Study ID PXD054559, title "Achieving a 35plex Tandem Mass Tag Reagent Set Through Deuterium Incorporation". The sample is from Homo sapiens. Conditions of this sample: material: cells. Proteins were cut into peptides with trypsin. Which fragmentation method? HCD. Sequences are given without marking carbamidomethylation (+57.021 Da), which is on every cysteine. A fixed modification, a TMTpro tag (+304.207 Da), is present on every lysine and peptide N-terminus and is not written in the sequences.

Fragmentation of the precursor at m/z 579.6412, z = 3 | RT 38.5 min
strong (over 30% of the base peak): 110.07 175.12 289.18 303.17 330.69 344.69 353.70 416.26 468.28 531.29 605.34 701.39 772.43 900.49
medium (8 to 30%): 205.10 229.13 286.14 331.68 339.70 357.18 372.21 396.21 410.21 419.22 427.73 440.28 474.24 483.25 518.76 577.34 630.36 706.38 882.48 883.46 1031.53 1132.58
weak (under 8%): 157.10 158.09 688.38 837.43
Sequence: YHTMQAAVDAVAR
Est. probability: 99%
Elemental formula: C69[13C]7H122N20[15N]2O22S
Calculated monoisotopic mass: 1735.9000 Da
Error: +1.0 ppm
Intensity explained: 85%
From protein: Nucleolar complex protein 4 homolog (NOC4L, Q9BVI4)
Species: Homo sapiens
Observed mass: 1735.902 Da
Residues the ladder does not order: A10-A12
Fragment assignments:
ion	m/z
immonium H	110.07
y1-NH3	158.09
y1	175.12
y2-NH3	229.13
int. AVD	286.14
b2++	303.17
b3-H2O++	344.69
b3++	353.70
int. AAVD	357.18
b4-H2O++	410.21
y4	416.26
b4++	419.22
a1	440.28
b1	468.28
b5-H2O++	474.24
b5++	483.25
b6++	518.76
y5	531.29
a2	577.34
b2	605.34
y6	630.36
b3-H2O	688.38
y7	701.39
b3	706.38
y8	772.43
b4	837.43
y9-H2O	882.48
y9-NH3	883.46
y9	900.49
y10	1031.53
y11	1132.58